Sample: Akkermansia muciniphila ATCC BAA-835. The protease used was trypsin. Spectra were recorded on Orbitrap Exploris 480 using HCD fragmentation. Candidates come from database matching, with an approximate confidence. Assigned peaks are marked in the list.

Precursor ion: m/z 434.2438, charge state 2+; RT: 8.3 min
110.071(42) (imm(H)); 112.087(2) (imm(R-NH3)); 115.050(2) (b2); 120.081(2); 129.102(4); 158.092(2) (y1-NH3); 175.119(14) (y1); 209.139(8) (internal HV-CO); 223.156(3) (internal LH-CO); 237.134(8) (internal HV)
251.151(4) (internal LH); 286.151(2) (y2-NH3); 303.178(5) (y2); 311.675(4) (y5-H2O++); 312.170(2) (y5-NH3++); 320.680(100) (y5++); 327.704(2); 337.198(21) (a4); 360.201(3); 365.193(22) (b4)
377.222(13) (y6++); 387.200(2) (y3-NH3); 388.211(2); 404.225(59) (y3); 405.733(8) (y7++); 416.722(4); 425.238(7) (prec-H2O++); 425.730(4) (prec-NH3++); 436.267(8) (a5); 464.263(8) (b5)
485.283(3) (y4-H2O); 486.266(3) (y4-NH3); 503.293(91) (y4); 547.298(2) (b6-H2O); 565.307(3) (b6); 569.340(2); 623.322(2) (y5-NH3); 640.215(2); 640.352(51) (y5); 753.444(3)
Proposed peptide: GGLHVTQR
Assignment confidence: 0.99
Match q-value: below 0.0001
Source protein: Putative substrate-binding protein of aliphatic sulfonate ABC transporter (Amuc_0409, B2UND5)
Residues: 170-177
Taxon: Akkermansia muciniphila